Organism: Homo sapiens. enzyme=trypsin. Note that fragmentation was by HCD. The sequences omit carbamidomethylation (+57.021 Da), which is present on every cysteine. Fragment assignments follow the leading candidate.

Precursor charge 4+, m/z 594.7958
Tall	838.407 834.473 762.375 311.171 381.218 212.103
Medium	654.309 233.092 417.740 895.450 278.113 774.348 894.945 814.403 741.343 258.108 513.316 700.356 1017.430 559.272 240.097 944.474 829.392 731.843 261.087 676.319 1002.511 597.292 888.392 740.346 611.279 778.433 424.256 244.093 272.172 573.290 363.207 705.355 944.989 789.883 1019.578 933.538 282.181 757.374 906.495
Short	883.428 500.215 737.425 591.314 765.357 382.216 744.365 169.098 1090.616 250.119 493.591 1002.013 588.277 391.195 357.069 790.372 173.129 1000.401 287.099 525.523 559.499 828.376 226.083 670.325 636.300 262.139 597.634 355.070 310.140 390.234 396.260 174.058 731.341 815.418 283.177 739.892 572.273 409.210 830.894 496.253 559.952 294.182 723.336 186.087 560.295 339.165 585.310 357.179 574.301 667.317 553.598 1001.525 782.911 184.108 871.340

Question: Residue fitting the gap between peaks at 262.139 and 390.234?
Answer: With a residue mass of 128.095, lysine (K) matches the gap of 128.095.

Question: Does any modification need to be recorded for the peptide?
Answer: No modification to report.

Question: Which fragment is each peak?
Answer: 262.139 [y_2], 390.234 [y_3], 212.103 [y_5^3], 676.319 [y_11^2], 740.346 [y_12^2], 789.883 [y_13^2], 838.407 [y_14^2], 559.272 [y_14^3], 894.945 [y_15^2], 944.474 [y_16^2], 700.356 [y_18^3], 278.113 [b_2], 588.277 [b_5], 667.317 [y_11-H2O^2], 731.341 [y_12-H2O^2], 829.392 [y_14-H2O^2], 261.087 [b_2-NH3], 250.119 [a_2], 311.171 [int. PNV], 424.256 [int. PNVL], 895.450 [y_15^2 isotope]

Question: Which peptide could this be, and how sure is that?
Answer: YNPNVLPVQCTGKRDEDKDK
Match confidence: very high, 99%

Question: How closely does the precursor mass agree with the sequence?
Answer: Computed m/z 594.7958, giving +0.1 ppm error.